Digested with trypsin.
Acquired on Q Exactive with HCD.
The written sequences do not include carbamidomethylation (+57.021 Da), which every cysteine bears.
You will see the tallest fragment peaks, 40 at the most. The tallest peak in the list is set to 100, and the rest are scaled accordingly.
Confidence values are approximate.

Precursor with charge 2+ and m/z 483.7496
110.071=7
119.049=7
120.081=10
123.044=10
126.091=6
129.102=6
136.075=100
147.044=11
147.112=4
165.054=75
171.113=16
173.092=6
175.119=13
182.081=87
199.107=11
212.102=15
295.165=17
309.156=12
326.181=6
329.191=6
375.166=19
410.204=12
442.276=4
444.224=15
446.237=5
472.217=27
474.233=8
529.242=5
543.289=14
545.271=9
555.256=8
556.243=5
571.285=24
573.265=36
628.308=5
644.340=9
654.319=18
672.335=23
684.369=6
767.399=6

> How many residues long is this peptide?
8 residues in total.

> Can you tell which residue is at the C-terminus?
Tyrosine, i.e. Y.

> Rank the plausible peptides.
TPPNYVLY
P(correct): 99%

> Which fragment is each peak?
immonium Y at 136.075; a2 at 171.113; y1 at 182.081; b2 at 199.107; int PN at 212.102; y2 at 295.165; int PPN at 309.156; int PNY at 375.166; b4 at 410.204; int PPNY at 472.217; int PNYV at 474.233; a5 at 545.271; b5-18 at 555.256; b5-17 at 556.243; int PPNYV at 571.285; b5 at 573.265; a6 at 644.340; b6-18 at 654.319; b6 at 672.335; int PPNYVL at 684.369

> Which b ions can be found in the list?
b2, b4, b5 and b6.